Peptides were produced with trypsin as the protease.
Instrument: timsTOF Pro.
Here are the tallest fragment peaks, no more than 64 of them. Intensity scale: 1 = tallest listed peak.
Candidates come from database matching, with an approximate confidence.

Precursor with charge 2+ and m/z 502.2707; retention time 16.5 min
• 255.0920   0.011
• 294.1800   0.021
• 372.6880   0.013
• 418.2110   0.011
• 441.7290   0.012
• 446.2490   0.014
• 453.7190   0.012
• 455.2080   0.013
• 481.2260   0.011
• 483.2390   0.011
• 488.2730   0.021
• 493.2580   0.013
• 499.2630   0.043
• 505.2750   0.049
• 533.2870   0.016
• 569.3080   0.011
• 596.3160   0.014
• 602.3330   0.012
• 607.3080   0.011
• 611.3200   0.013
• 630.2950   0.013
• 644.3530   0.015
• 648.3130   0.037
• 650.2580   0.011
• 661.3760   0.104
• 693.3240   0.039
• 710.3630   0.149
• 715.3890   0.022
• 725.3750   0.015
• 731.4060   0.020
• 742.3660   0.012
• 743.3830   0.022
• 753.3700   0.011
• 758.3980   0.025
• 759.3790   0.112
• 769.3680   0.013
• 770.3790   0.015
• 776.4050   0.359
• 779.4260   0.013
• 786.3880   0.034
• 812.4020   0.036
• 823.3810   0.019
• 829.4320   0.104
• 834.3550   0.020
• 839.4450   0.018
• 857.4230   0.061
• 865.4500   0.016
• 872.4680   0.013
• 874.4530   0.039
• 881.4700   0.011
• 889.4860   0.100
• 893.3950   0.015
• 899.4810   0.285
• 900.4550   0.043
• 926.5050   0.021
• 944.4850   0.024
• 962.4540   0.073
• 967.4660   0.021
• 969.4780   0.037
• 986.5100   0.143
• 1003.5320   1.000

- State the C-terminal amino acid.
  Lysine, written K.

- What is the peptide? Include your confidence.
  - NIDRPNFK [very strong, 99%]

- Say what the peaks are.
  1003.5320 parent
776.4050 y6
710.3630 b6
759.3790 y6-NH3
829.4320 a7
661.3760 y5
889.4860 y7
857.4230 b7
505.2750 y4
499.2630 b4
693.3240 b6-NH3
758.3980 y6-H2O
294.1800 y2
644.3530 y5-NH3
596.3160 b5
493.2580 parent-H2O++
872.4680 y7-NH3

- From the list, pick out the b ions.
  b4, b5, b6 and b7.

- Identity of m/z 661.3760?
  What appears at m/z 661.3760 is y5, namely the last 5 residues (RPNFK), charge 1+.

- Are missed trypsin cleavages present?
  There are none.